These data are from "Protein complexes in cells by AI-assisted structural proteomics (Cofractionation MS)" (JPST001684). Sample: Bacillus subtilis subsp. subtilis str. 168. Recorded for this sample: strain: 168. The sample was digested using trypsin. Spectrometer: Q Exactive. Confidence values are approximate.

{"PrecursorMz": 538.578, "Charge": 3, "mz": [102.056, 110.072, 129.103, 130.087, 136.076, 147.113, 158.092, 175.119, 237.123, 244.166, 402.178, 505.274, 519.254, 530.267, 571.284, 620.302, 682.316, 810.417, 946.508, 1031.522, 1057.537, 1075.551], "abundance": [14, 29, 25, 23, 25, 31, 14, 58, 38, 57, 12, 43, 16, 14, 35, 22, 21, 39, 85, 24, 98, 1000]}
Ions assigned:
| m/z | ion |
|---|---|
| 102.056 | imm E |
| 136.076 | imm Y |
| 158.092 | y1-NH3 |
| 175.119 | y1 |
| 519.254 | y4 |
| 682.316 | y5 |
What it could be:
#1 FQQEAQAEYDQTR: 90%
Chemical formula: C68H100N20O26
Calculated mass: 1612.7118 Da
Intensity explained: 9%
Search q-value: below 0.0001
Protein: Peptide chain release factor 1 (prfA, P45872)
Residues: 280-292
Taxon: Bacillus subtilis
Observed mass: 1612.712 Da
Order not shown by the fragments: F1-E8, D10-T12